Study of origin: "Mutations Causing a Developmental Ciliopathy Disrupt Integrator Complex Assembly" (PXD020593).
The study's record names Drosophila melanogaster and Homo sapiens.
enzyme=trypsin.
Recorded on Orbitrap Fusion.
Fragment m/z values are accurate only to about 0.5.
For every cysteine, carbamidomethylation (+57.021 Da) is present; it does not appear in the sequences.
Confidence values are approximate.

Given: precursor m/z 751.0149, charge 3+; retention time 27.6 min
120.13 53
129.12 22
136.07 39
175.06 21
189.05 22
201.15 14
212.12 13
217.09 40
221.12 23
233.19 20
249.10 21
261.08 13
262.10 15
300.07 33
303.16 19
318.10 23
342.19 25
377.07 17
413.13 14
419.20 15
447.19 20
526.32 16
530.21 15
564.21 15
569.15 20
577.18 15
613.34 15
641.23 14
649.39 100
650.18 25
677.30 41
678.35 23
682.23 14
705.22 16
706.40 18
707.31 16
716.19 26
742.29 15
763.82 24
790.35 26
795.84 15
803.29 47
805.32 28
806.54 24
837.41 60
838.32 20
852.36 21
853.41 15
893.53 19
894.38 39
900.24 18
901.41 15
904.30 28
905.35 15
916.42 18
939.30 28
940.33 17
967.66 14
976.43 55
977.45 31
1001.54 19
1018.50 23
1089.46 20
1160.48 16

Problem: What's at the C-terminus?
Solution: That is arginine (R).

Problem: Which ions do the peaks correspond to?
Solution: 120.13: immonium F; 175.06: y_1; 189.05: a_2; 217.09: b_2; 300.07: b_3-18; 303.16: y_2; 318.10: b_3; 447.19: b_4-18; 526.32: b_9(2+); 649.39: y_11(2+); 705.22: y_6; 763.82: y_13(2+); 837.41: y_14(2+); 852.36: y_7; 853.41: y_7 isotope; 894.38: y_15(2+); 939.30: y_8; 940.33: y_8 isotope; 967.66: y_16(2+)

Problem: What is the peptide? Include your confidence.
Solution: SETFIFNDPNFSFGESEKR (0.99)

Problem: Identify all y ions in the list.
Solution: y1, y2, y6, y7, y8, y11, y13, y14, y15 and y16.